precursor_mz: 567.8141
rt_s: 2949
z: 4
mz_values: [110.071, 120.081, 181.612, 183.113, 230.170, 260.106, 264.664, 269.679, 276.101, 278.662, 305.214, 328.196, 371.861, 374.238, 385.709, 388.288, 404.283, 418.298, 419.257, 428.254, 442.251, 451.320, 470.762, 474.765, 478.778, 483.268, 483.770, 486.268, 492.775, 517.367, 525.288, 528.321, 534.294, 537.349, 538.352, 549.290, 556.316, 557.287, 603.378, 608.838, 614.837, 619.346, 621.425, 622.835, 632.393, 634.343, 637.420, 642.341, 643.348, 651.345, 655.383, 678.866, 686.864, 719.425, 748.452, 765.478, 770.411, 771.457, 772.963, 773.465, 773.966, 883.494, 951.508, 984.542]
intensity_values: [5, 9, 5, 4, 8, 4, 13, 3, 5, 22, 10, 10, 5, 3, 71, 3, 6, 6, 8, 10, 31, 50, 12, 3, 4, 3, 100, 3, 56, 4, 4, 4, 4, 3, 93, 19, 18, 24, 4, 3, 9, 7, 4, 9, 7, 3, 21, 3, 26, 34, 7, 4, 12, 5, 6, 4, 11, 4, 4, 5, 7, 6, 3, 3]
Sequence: (+304.21)-GGHVDLTM(+15.99)LGAMQVSK(+304.21), probability 70%; alternatively (+304.21)-GGHVDLTMLGAM(+15.99)QVSK(+304.21), probability 30%
Localization is not certain.
Protein's organism: Homo sapiens
Observed mass: 2267.227 Da
Explained peaks (first sequence): 110.071: Imm-H, 260.106: int(MQ), 269.679: y2 2+, 278.662: b3 2+, 305.214: intact tag, 328.196: b4 2+, 374.238: y4-H2O 2+, 385.709: b5 2+, 419.257: b2, 442.251: b6 2+, 451.320: y1, 483.770: b7-H2O 2+, 492.775: b7 2+, 528.321: a3, 538.352: y2, 556.316: b3, 557.287: b8-H2O 2+, 622.835: b9 2+, 634.343: y9-NH3 2+, 637.420: y3, 642.341: b10-H2O 2+, 651.345: b10 2+, 655.383: b4, 686.864: b11 2+, 748.452: y4-NH3, 765.478: y4, 770.411: b5, 883.494: b6, 984.542: b7

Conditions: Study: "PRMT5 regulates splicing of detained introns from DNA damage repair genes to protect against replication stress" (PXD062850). The sample under study is from Homo sapiens. Experimental condition: material: Merkel cell carcinoma cells. Digestion of the proteins employed trypsin. Instrument used: Orbitrap Eclipse. Fragmentation used: HCD.